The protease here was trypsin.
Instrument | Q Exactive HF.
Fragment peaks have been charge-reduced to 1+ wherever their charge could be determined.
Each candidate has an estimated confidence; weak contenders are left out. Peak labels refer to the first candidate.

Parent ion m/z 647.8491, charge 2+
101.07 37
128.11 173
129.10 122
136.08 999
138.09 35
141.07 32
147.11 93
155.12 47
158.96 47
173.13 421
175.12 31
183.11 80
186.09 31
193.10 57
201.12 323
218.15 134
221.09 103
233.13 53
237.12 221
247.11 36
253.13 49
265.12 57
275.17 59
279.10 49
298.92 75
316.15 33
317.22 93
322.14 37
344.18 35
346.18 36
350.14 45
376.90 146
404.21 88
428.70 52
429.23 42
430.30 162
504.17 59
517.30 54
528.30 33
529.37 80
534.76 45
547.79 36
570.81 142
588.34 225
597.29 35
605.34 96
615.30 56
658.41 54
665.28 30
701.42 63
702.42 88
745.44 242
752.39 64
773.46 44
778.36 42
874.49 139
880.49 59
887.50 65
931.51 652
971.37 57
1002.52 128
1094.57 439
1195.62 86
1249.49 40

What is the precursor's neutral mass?
First m/z − 1.00728, then × 2: 1293.684 Da.

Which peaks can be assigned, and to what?
147.11 = y1, 218.15 = y2, 317.22 = y3, 430.30 = y4, 529.37 = y5, 658.41 = y6, 745.44 = y7, 874.49 = y8, 931.51 = y9, 1094.57 = y10, 547.79 = y10(2+), 1195.62 = y11, 201.12 = b2, 129.10 = y1-H2O, 429.23 = y8-NH3(2+), 183.11 = b2-H2O, 346.18 = b3-H2O, 173.13 = a2, 193.10 = internal YG-CO, 221.09 = internal YG, 237.12 = internal TY-CO, 247.11 = internal TY-H2O, 265.12 = internal TY, 316.15 = internal SEV, 322.14 = internal TYG, 350.14 = internal YGE, 136.08 = imm. Y

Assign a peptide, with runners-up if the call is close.
1) VTYGESEVLVAK (almost certain, 99%)

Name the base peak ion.
Peak m/z 136.08 -> imm. Y: the immonium ion of tyrosine.

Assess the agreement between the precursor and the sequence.
m/z calculated: 647.8481. Resulting error: +1.6 ppm.

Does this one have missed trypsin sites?
It has none.

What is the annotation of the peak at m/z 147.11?
The ion at m/z 147.11 is y1, corresponding to the last residue (K), charge 1+.